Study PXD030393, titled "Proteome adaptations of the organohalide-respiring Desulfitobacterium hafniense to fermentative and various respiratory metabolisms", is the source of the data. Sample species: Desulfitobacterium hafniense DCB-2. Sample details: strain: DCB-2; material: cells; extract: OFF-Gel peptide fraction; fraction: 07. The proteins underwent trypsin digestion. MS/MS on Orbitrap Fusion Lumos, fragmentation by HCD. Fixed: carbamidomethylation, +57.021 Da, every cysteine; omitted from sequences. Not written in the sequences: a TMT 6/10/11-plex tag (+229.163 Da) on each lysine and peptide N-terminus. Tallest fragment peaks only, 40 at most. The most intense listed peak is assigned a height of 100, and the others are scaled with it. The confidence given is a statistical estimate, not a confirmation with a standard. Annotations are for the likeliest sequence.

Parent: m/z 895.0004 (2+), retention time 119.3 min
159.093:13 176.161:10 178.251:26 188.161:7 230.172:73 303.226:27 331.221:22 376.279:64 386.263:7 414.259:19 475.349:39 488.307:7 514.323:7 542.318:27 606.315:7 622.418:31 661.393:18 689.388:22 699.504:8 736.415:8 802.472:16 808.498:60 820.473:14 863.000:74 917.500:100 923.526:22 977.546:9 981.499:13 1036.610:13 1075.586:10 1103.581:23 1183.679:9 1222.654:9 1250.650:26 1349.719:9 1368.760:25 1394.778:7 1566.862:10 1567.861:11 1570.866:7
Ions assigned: {"y1": 376.279, "y2": 475.349, "y3": 622.418, "y4": 808.498, "y5": 923.526, "y6": 1036.610, "y7": 1183.679, "b1": 331.221, "b3": 606.315, "b6": 981.499, "y9-CH4SO": 1394.778, "b2-CH4SO": 414.259, "b3-CH4SO": 542.318, "b4-CH4SO": 689.388, "b5-CH4SO": 802.472, "b6-CH4SO": 917.500, "b7-CH4SO": 1103.581, "b8-CH4SO": 1250.650, "b9-CH4SO": 1349.719, "a1": 303.226, "parent-CH4SO^2": 863.000, "W immonium": 159.093, "cleaved tag": 230.172}
Putative IDs:
  TM[Oxidation]QFLDWFVK (prob. 0.99)
Chemical formula: C80[13C]8H131N15[15N]2O20S
Monoisotopic mass: 1787.9686 Da
Precursor error: +9.9 ppm
Order not shown by the fragments: M2-Q3